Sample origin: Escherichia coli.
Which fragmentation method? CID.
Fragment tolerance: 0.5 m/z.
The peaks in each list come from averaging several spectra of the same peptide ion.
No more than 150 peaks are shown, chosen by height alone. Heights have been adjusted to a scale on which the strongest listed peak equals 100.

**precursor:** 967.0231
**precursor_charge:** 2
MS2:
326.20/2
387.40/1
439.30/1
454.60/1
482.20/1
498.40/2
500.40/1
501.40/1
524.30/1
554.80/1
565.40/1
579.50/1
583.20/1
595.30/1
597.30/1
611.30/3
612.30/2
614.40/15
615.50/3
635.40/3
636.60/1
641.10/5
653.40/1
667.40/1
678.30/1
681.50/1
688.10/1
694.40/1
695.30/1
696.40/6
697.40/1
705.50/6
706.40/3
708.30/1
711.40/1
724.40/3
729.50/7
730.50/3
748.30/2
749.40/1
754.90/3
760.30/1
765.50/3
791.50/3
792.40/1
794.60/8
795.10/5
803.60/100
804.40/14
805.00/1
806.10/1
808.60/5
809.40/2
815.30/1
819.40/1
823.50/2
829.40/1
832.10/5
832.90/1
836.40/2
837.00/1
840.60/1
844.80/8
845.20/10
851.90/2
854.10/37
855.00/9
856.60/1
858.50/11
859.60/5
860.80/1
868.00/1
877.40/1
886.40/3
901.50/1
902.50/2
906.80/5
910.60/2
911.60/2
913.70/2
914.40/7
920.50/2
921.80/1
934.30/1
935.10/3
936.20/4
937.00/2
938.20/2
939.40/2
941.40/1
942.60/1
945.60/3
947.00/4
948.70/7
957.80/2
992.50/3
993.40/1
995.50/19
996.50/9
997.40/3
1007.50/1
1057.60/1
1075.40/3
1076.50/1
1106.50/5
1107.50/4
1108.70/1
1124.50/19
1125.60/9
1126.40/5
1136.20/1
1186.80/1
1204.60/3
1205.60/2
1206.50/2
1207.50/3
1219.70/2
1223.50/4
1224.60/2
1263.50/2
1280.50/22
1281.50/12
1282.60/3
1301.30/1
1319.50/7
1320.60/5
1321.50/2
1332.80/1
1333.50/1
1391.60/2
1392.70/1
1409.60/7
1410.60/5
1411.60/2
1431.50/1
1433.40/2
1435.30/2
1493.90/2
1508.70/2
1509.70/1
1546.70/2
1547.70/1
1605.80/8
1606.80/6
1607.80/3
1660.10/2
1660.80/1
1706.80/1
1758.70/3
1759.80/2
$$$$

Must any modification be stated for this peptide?
No modification to report.

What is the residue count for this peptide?
17 residues.

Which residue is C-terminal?
Arginine (R).

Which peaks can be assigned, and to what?
498.40 -> y8^2, 614.40 -> y5, 615.50 -> y5 isotope, 635.40 -> b6-H2O, 636.60 -> b6-H2O isotope, 705.50 -> y12^2, 729.50 -> y6, 730.50 -> y6 isotope, 754.90 -> y13^2, 791.50 -> b8-H2O, 792.40 -> b8-H2O isotope, 803.60 -> y14^2, 845.20 -> y15-H2O^2, 854.10 -> y15^2, 858.50 -> y7, 859.60 -> y7 isotope, 995.50 -> y8, 996.50 -> y8 isotope, 1075.40 -> b10, 1076.50 -> b10 isotope, 1106.50 -> y9-H2O, 1124.50 -> y9, 1125.60 -> y9 isotope, 1204.60 -> b11, 1223.50 -> y10, 1224.60 -> y10 isotope, 1280.50 -> y11, 1281.50 -> y11 isotope, 1319.50 -> b12, 1320.60 -> b12 isotope, 1409.60 -> y12, 1410.60 -> y12 isotope, 1605.80 -> y14, 1606.80 -> y14 isotope

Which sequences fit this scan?
LLTPVEGVEHEDNLIVR, probability 99%

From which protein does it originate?
4-diphosphocytidyl-2-C-methyl-D-erythritol kinase (ispE, P62615), residues 53 to 69.

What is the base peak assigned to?
The peak at m/z 803.60 is the ion y14^2, which here means the last 14 residues (PVEGVEHEDNLIVR), charge 2+.

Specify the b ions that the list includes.
b10, b11 and b12.

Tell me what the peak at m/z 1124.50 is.
The m/z 1124.50 peak is y9, meaning the last 9 residues (EHEDNLIVR), charge 1+.